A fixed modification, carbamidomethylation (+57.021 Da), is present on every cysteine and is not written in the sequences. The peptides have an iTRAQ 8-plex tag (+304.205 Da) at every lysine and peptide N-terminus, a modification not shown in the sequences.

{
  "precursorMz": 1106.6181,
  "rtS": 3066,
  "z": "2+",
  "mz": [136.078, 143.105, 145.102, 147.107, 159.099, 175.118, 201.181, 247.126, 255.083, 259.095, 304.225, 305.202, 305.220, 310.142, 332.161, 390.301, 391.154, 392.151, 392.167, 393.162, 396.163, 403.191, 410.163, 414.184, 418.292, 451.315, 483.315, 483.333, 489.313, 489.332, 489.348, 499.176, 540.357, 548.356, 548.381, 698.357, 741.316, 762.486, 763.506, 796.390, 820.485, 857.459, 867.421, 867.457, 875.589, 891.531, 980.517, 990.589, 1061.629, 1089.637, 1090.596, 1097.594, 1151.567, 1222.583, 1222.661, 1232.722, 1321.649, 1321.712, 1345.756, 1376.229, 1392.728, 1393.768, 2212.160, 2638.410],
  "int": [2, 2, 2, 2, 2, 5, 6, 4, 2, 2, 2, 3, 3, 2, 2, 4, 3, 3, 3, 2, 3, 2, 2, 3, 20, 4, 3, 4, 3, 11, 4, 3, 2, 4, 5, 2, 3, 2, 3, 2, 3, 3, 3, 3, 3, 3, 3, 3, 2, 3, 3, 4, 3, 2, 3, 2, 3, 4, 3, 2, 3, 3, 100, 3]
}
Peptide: LAPAYAVAGNIAPYFVDR (prob. 0.99)
Mods: only the fixed ones | Chemical formula: C97[13C]7H158N25[15N]O27 | Theoretical neutral mass: 2211.1995 Da | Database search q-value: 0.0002 | Observed mass: 2211.222 Da | Stretches of unproven order: P3-Y5, G9-N10, P13-D17
Marked peaks:
136.078: imm Y
175.118: y1
332.161: internal-PAY
390.301: a1
418.292: b1
489.332: b2
796.390: y6
820.485: b5
867.421: y7
891.531: b6
980.517: y8
990.589: b7
1061.629: b8
1097.594: parent-18(2+)
1151.567: y10
1321.712: y12
1345.756: b11
1392.728: y13

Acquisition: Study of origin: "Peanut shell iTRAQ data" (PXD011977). Taxonomy: Arachis hypogaea. Experimental condition: run type: fraction series; material: shell; extract: high-pH reversed-phase peptide fraction; itraq channels: mixed treatment conditions. The proteins were cleaved with trypsin. The spectra were recorded on TripleTOF 5600.